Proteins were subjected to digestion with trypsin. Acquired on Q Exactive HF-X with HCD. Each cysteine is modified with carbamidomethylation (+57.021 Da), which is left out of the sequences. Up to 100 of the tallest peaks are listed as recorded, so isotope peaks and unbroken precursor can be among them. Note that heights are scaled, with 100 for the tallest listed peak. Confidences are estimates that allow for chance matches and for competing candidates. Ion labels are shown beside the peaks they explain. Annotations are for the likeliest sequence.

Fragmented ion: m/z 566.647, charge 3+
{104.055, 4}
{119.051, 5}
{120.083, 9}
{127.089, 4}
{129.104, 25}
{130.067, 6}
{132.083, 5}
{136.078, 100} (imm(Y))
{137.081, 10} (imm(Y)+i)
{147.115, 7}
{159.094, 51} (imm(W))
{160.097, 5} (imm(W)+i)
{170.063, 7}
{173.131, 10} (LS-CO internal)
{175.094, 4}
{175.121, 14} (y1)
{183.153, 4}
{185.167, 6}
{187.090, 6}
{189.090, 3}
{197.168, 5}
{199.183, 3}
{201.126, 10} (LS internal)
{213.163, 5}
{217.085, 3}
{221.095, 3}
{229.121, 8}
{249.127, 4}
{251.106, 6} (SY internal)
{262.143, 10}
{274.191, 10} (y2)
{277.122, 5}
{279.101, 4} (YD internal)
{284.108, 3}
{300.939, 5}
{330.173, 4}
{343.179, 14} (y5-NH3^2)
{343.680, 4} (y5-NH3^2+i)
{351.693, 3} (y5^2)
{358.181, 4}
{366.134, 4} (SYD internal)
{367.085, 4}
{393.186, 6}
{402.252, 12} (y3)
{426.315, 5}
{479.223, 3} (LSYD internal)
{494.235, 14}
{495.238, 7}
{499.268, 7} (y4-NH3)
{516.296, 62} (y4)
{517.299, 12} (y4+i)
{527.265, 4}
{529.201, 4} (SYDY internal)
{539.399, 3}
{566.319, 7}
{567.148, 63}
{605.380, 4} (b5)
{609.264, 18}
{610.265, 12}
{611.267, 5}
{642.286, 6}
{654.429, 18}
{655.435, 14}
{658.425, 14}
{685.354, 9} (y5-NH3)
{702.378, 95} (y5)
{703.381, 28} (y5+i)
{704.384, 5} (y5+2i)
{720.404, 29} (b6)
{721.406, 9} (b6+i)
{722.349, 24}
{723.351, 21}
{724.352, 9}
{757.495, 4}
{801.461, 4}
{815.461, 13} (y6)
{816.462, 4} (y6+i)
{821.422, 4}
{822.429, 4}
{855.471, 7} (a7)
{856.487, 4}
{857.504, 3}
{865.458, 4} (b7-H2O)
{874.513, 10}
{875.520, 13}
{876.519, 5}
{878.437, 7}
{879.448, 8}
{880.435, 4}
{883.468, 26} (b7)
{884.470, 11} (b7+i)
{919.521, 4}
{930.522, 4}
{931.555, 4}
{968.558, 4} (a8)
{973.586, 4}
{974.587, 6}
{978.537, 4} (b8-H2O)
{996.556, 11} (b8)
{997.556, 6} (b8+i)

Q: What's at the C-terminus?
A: That is arginine (R).

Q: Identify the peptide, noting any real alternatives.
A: {"KILSYDYLWNQVR": "99%"}
Looks chimeric with: KVVVLDYGVLDTMDK/3 at m/z 565.65, with y1 147.12, y2 262.14, y3 393.19, b4 426.32, y4 494.24, b5 539.40, y5 609.26, b6 654.43, y6 722.35, y7 821.42, b8 874.51, y8 878.44, b9 973.59